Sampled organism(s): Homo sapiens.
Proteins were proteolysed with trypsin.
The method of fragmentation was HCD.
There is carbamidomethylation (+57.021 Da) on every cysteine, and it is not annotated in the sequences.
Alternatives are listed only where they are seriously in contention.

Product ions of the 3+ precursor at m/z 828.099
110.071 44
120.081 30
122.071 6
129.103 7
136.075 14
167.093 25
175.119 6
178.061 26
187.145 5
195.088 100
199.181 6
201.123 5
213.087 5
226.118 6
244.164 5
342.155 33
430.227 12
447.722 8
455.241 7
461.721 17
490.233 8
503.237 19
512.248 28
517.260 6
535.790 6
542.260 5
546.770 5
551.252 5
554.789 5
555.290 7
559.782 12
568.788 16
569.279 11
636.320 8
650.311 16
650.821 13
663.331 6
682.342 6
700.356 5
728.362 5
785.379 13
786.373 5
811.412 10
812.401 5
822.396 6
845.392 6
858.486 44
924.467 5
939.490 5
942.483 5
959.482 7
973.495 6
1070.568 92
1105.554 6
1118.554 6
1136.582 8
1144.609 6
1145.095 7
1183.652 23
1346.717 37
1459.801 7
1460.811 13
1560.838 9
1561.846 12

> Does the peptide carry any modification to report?
No, none to report.

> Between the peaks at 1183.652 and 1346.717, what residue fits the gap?
The observed gap, 163.065, agrees with the residue mass of tyrosine (Y), 163.063.

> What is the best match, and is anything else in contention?
GHFLSGWHTIYLPDCRPLTVL 0.99

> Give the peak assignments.
110.071 H immonium | 120.081 F immonium | 136.075 Y immonium | 167.093 a2 | 195.088 b2 | 201.123 internal-LS | 213.087 internal-PD | 342.155 b3 | 455.241 b4 | 461.721 b8^2+ | 503.237 b9-H2O^2+ | 512.248 b9^2+ | 535.790 y9^2+ | 559.782 b10-H2O^2+ | 568.788 b10^2+ | 650.311 b11^2+ | 785.379 b7 | 858.486 y7 | 942.483 y15^2+ | 973.495 y8 | 1070.568 y9 | 1118.554 b10-H2O | 1136.582 b10 | 1144.609 y19^2+ | 1183.652 y10 | 1346.717 y11 | 1459.801 y12 | 1560.838 y13 | 1561.846 y13 M+1

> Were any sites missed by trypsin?
No missed cleavages.